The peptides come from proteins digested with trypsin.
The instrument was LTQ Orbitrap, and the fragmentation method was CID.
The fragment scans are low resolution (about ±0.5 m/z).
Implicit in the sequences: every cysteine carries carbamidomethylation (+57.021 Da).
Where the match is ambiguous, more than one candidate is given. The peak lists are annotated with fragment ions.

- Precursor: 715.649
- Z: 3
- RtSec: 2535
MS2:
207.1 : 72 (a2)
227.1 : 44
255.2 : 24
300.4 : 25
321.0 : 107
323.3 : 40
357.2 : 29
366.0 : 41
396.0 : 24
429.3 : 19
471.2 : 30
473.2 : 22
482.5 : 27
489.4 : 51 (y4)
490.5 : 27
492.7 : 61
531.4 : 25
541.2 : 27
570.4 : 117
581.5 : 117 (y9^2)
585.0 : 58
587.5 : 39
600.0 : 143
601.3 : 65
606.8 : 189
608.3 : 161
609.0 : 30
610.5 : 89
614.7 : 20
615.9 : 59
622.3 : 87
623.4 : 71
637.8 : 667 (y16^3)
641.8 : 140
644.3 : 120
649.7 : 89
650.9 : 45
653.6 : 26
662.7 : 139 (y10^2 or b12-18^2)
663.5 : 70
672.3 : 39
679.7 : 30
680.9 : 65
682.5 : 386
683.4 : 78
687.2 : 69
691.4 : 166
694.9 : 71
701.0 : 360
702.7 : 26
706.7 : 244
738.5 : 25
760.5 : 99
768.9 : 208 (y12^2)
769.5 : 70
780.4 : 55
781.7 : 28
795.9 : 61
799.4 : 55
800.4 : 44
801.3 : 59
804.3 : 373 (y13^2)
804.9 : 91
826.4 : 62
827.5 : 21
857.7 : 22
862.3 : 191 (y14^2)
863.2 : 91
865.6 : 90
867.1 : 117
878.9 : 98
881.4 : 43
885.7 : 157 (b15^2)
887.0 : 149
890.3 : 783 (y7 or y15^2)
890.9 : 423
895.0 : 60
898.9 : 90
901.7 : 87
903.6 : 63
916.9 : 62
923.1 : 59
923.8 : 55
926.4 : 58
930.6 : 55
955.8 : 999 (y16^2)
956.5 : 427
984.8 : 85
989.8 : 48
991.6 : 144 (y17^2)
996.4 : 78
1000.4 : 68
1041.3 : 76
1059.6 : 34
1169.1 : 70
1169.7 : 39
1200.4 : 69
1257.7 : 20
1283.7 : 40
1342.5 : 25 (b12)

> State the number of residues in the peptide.
Peptide length = 18 residues.

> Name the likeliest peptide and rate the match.
YAMGDAPDYDRSQWLNDK
Probability: 0.99

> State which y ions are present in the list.
y4, y9, y12, y13, y14, y16 and y17.

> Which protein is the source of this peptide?
Glutathione S-transferase Mu 6 (Gstm6, O35660), residues 33 to 50.

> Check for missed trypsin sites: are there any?
Uncut after R11; total 1.